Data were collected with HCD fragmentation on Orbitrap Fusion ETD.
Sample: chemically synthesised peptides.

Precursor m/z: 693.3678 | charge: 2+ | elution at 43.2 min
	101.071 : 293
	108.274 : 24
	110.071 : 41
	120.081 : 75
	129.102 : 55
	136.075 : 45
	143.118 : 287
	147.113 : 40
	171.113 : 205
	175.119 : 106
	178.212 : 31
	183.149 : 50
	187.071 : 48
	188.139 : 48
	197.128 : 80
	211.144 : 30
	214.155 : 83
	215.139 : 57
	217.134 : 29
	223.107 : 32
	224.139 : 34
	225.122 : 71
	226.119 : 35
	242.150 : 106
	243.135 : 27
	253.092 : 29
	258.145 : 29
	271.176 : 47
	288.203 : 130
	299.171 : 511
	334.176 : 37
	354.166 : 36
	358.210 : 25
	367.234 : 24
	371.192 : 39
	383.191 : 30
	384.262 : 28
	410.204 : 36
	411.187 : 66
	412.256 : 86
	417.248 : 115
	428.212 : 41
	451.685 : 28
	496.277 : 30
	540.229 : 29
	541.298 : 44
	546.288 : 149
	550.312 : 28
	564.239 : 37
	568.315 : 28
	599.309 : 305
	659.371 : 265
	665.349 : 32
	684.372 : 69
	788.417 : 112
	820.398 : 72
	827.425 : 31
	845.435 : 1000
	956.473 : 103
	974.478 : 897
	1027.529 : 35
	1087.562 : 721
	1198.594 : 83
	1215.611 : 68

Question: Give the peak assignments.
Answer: [(101.071, "immonium Q"), (143.118, "a2"), (171.113, "b2"), (175.119, "y1"), (187.071, "int EG"), (214.155, "int LQ-CO"), (215.139, "int LE-CO"), (225.122, "int LE-H2O"), (242.150, "int LQ"), (243.135, "int LE"), (271.176, "a3"), (288.203, "y2"), (299.171, "b3"), (371.192, "int QLE"), (384.262, "a4"), (412.256, "b4"), (417.248, "y3"), (428.212, "int QLEG"), (541.298, "b5"), (546.288, "y4"), (599.309, "y10-H2O^2"), (659.371, "y5"), (788.417, "y6"), (827.425, "y7-H2O"), (845.435, "y7"), (956.473, "y8-H2O"), (974.478, "y8"), (1087.562, "y9"), (1198.594, "y10-NH3"), (1215.611, "y10")]

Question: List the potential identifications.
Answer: GLQLEGELEELR, almost certain, 99%

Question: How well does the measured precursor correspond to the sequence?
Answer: With a calculated m/z of 693.3672, the error comes to +0.9 ppm.